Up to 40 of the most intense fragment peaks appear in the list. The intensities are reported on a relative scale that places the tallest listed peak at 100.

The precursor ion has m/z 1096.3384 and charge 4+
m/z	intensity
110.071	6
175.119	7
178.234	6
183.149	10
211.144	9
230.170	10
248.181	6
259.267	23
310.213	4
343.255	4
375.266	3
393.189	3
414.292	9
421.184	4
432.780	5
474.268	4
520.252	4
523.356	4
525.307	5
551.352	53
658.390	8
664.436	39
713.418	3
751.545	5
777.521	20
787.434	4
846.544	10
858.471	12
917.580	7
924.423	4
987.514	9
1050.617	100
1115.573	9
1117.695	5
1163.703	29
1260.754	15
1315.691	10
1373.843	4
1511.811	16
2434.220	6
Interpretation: [TMT6plex]-IAHIISADLPIVSQIM[Oxidation]PGEHVQFEPVSLQEAEALAVER
Chance of being right: 98%
Competing matches: nothing close
Modifications: a TMT 6/10/11-plex tag on the N-terminus and oxidation on M16
Elemental formula: C193[13C]4H318N49[15N]O60S
Calculated mass: 4381.3195 Da
Error: +1.1 ppm
Explained intensity: 87%
Cleavages seen: 19 of 37
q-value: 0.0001
From protein: 5-oxoprolinase subunit C (pxpC, Q7WY77)
Observed mass: 4381.324 Da
Fragment assignments:
110.071	6	immonium H
175.119	7	y(1)
178.234	6	unassigned
183.149	10	int. LP-CO
211.144	9	int. LP
230.170	10	tag ion
248.181	6	unassigned
259.267	23	unassigned
310.213	4	int. PIV
343.255	4	b(1)
375.266	3	unassigned
393.189	3	unassigned
414.292	9	b(2)
421.184	4	int. PGEH
432.780	5	b(6)++
474.268	4	y(4)
520.252	4	int. PGEHV
523.356	4	a(3)
525.307	5	int. PIVSQ
551.352	53	b(3)
658.390	8	y(6)
664.436	39	b(4)
713.418	3	unassigned
751.545	5	unassigned
777.521	20	b(5)
787.434	4	y(7)
846.544	10	b(6)-H2O
858.471	12	y(8)
917.580	7	b(7)-H2O
924.423	4	unassigned
987.514	9	y(9)
1050.617	100	b(8)
1115.573	9	y(10)
1117.695	5	unassigned
1163.703	29	b(9)
1260.754	15	b(10)
1315.691	10	y(12)
1373.843	4	b(11)
1511.811	16	y(14)
2434.220	6	unassigned

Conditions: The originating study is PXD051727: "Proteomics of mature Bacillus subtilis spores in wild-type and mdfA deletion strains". Organism(s): Bacillus subtilis PY79. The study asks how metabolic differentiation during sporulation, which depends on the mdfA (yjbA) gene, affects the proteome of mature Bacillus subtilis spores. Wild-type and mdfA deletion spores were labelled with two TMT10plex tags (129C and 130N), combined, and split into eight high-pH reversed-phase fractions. Proteins were proteolysed with trypsin. The data come from Orbitrap Fusion.